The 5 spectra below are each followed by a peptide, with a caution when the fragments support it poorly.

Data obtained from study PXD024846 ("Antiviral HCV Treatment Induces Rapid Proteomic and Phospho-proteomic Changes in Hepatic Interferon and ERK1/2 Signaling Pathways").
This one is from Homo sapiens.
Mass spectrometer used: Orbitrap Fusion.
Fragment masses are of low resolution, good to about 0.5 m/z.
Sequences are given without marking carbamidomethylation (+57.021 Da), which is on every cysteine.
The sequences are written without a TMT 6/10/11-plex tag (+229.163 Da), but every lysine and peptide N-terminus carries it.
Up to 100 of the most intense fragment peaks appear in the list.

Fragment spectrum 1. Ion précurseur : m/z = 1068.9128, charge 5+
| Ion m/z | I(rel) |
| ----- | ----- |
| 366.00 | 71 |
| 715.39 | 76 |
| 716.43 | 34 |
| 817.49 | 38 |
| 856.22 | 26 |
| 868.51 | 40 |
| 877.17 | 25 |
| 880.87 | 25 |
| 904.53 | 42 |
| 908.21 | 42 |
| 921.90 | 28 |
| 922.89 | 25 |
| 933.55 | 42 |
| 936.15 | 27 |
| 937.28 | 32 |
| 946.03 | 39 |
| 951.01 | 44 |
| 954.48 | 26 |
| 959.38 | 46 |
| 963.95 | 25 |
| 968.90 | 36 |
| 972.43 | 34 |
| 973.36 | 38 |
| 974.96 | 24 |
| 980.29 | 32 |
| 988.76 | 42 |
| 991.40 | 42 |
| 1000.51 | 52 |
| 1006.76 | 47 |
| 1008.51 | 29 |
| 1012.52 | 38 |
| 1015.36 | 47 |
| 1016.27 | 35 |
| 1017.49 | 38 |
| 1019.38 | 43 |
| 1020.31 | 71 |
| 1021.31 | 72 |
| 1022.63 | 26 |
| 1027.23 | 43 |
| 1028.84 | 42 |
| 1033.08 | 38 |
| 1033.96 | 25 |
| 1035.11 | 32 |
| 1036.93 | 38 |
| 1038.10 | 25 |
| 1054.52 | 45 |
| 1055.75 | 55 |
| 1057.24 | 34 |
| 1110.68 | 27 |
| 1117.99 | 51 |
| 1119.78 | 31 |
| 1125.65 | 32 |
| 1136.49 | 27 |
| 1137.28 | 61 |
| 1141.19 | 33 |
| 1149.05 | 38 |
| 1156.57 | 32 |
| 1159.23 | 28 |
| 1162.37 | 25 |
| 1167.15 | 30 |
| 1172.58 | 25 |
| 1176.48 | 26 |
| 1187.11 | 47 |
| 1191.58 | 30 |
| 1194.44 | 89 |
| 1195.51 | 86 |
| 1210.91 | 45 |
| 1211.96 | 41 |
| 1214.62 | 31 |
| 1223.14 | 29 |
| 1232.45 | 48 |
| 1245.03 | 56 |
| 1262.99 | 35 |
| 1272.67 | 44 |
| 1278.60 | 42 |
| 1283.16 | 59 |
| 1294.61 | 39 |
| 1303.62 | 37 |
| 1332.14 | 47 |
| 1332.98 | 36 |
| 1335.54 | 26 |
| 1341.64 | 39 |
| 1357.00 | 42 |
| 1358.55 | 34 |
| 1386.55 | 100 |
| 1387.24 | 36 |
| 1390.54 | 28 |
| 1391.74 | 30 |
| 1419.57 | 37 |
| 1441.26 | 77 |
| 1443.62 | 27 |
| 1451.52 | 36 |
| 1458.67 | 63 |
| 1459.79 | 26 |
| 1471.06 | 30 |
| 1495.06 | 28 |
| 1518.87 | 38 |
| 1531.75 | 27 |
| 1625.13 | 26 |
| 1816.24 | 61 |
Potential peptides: not identified

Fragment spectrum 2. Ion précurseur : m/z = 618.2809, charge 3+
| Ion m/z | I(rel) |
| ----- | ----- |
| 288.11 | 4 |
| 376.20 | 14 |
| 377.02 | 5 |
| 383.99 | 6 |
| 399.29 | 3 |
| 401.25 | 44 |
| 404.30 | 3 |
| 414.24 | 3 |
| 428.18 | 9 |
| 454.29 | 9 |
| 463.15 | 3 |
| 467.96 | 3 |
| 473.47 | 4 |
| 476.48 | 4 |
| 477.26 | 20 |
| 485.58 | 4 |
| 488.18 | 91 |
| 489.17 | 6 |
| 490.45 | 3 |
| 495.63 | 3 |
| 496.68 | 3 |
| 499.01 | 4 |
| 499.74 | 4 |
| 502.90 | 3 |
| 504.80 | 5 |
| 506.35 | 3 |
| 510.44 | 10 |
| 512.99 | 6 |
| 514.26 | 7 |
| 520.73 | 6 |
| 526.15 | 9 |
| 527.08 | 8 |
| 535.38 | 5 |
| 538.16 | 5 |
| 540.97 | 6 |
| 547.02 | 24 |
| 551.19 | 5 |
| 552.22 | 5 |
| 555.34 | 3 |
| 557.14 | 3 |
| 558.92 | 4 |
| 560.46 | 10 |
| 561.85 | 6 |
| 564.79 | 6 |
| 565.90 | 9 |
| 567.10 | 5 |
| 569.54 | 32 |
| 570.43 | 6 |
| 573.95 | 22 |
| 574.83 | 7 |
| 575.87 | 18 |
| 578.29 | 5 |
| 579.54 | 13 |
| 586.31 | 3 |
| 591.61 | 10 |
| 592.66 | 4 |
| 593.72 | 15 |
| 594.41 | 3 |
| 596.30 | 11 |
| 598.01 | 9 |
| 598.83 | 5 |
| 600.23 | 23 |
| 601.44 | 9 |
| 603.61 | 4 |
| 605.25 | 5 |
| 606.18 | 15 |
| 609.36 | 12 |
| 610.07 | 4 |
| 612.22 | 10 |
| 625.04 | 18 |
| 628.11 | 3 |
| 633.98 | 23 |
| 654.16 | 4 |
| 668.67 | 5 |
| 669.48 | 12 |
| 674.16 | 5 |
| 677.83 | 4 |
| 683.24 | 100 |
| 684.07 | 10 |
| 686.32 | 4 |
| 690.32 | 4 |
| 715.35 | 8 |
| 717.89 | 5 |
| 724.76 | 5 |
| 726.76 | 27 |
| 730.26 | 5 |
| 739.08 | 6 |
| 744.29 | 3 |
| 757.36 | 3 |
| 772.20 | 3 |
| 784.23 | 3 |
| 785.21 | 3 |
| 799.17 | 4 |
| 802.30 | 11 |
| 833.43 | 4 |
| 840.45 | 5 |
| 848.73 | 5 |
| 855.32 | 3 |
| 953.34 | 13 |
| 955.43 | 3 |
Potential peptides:
- TSS[+79.9663]VS[+79.9663]SISQVSPER: 0.30
- TSSVS[+79.9663]S[+79.9663]ISQVSPER: 0.25
- TSS[+79.9663]VSS[+79.9663]ISQVSPER: 0.15
- TS[+79.9663]SVS[+79.9663]SISQVSPER: 0.10
Ion assignments, taking the likeliest candidate: [(401.25, "y3"), (488.18, "y4"), (715.35, "y6"), (802.30, "y7"), (526.15, "b7++"), (569.54, "b8++"), (633.98, "b9++"), (683.24, "b10++"), (669.48, "y12-H3PO4++"), (953.34, "b7-H3PO4"), (477.26, "b7-H3PO4++"), (726.76, "b11++ or b12-H3PO4++"), (489.17, "y4 isotope")]

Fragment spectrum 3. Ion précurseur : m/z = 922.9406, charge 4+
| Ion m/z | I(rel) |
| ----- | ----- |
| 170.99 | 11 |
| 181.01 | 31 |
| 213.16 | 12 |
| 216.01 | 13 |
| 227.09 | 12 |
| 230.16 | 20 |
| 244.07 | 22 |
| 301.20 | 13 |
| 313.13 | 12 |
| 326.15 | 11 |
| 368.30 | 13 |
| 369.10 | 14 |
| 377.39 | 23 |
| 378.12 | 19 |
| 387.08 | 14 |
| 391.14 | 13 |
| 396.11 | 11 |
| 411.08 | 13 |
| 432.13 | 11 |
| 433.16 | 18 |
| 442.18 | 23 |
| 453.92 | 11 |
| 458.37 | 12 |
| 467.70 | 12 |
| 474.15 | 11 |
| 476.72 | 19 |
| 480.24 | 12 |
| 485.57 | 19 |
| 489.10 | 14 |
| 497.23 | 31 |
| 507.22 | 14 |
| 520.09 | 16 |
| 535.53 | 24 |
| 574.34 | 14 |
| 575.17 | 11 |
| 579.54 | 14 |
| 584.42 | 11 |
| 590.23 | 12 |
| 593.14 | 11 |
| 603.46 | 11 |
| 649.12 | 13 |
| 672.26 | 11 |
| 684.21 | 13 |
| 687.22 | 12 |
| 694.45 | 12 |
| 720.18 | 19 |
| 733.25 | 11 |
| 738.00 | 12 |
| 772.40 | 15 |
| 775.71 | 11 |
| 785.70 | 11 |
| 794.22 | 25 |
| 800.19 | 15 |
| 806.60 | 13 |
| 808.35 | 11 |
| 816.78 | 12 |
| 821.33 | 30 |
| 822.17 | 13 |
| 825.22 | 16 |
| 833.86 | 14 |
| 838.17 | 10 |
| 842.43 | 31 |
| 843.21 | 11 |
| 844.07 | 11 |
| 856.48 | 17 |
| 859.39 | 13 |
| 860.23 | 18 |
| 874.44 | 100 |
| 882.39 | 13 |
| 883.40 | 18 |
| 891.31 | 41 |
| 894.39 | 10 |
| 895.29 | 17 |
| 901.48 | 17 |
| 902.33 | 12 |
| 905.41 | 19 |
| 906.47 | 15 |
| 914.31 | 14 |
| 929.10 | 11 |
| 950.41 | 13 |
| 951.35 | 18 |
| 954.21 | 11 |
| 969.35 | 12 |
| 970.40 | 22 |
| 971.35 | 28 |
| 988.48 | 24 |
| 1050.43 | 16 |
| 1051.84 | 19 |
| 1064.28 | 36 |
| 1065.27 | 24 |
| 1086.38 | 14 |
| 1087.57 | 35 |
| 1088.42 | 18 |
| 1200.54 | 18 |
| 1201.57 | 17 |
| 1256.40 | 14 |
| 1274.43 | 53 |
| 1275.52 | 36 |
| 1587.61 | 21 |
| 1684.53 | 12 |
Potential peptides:
- APVSSTESVIQSNT[+79.9663]PTPPPSQPLNETAEEESR: 0.45
- APVSSTESVIQSNTPT[+79.9663]PPPSQPLNETAEEESR: 0.20
- APVSSTESVIQS[+79.9663]NTPTPPPSQPLNETAEEESR: 0.20
- APVSSTESVIQSNTPTPPPS[+79.9663]QPLNETAEEESR: 0.10
Protein's organism: Homo sapiens
Ion assignments, taking the likeliest candidate: [(391.14, "y3"), (520.09, "y4"), (649.12, "y5"), (720.18, "y6"), (821.33, "y7"), (411.08, "y7++"), (950.41, "y8"), (1064.28, "y9"), (1274.43, "y11"), (842.43, "y15++"), (891.31, "y16++"), (301.20, "b1"), (497.23, "b3"), (584.42, "b4"), (772.40, "b6"), (901.48, "b7"), (988.48, "b8"), (1087.57, "b9"), (1200.54, "b10"), (244.07, "y2-H2O"), (883.40, "b7-H2O"), (970.40, "b8-H2O"), (822.17, "y7 isotope"), (902.33, "b7 isotope"), (1065.27, "y9 isotope"), (1088.42, "b9 isotope"), (1201.57, "b10 isotope"), (1275.52, "y11 isotope")]

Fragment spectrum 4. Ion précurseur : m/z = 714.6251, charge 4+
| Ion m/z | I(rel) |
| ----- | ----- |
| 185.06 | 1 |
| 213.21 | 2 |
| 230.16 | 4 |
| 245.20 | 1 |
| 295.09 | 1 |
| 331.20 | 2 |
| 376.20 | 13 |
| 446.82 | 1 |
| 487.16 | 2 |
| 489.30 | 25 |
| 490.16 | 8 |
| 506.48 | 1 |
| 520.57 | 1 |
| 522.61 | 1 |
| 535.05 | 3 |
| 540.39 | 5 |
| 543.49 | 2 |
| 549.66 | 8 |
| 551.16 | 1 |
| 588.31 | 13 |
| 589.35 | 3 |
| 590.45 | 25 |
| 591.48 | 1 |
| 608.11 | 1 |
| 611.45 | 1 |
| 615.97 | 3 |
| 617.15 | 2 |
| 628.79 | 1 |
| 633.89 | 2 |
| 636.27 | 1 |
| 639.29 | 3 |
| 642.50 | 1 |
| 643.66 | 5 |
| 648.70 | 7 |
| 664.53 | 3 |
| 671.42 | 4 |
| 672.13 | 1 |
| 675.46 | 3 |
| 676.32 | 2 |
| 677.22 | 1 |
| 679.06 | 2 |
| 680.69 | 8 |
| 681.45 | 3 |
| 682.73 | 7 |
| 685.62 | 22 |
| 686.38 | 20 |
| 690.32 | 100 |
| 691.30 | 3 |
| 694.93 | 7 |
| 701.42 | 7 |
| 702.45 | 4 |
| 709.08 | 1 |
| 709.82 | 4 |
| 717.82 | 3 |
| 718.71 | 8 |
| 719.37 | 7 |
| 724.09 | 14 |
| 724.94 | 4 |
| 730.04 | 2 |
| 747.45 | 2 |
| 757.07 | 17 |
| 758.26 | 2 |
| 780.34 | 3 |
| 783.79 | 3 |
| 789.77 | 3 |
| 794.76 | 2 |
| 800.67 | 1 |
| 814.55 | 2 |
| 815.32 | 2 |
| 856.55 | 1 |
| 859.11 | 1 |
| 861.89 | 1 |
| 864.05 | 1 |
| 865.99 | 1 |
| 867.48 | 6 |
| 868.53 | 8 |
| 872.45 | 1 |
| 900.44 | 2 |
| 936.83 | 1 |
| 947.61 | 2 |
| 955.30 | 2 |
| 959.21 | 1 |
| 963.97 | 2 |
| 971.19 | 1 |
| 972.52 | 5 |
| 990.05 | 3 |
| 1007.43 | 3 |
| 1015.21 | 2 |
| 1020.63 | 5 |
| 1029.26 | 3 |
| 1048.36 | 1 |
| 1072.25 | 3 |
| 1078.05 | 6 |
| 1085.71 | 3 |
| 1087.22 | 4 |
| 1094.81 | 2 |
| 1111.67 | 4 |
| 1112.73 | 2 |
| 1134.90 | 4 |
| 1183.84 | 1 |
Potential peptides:
- TSSEEEDS[+79.9663]RREEPSLLLVLK: 0.80
- TSSEEEDSRREEPS[+79.9663]LLLVLK: 0.15
Protein's organism: Homo sapiens
Ion assignments, taking the likeliest candidate: [(376.20, "y1"), (489.30, "y2"), (588.31, "y3"), (701.42, "y4"), (814.55, "y5"), (685.62, "y10++"), (1007.43, "b7"), (1078.05, "b16++"), (487.16, "b3-H2O"), (694.93, "b10-H3PO4++"), (972.52, "b15-H3PO4++"), (1029.26, "b16-H3PO4++"), (1085.71, "b17-H3PO4++"), (724.09, "b17-H3PO4+++"), (757.07, "b18-H3PO4+++ or b17+++"), (690.32, "precursor-H3PO4++++"), (490.16, "y2 isotope"), (589.35, "y3 isotope"), (702.45, "y4 isotope")]

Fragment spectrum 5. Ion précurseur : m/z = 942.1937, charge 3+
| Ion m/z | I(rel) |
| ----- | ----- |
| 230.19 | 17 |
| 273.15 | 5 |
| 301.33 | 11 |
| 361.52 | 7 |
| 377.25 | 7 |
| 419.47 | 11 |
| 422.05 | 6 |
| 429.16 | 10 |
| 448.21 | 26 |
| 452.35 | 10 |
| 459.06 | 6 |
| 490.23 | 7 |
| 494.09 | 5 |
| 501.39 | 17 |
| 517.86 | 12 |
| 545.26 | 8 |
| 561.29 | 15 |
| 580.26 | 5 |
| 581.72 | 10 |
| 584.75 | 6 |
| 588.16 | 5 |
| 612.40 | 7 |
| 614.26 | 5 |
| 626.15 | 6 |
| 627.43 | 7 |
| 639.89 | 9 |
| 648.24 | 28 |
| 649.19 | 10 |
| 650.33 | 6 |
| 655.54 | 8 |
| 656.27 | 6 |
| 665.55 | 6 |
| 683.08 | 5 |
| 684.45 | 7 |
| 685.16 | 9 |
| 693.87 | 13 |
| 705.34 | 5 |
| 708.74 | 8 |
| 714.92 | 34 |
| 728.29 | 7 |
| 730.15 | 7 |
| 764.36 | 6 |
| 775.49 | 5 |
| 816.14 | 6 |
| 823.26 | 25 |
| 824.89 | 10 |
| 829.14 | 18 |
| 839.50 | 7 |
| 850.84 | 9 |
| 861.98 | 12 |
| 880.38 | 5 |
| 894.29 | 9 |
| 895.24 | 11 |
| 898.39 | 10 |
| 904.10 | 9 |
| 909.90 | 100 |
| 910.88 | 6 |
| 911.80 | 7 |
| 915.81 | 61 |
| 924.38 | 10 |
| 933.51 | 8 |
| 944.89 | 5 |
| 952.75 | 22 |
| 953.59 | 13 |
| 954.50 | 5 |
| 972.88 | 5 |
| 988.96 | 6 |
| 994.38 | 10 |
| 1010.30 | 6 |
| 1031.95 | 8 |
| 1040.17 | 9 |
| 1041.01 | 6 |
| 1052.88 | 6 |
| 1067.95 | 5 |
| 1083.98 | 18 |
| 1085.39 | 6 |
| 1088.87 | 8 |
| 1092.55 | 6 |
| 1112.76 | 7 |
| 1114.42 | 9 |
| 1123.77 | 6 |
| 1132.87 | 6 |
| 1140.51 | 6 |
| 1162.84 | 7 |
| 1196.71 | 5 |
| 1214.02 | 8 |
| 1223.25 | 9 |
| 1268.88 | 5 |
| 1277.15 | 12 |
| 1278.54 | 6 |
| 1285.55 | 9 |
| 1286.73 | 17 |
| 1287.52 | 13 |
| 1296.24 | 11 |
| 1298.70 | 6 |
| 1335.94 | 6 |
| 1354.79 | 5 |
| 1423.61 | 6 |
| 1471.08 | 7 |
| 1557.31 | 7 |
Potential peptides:
- AFLSPPTLLEGPLRLS[+79.9663]PLLPGGGGR: 0.98
PTMs: phosphorylation on S16 | Share of listed intensity explained: 32% | Protein's organism: Homo sapiens
Ion assignments: [(823.26, "y9"), (1088.87, "y21++"), (301.33, "b1"), (448.21, "b2"), (561.29, "b3"), (648.24, "b4"), (1298.70, "b10"), (861.98, "b14++"), (1268.88, "b22++"), (714.92, "y15-H3PO4++"), (952.75, "b16-H3PO4++"), (1114.42, "b19-H3PO4++"), (1162.84, "b20-H3PO4++"), (1277.15, "b24-H3PO4++"), (273.15, "a1"), (909.90, "precursor-H3PO4+++"), (649.19, "b4 isotope")]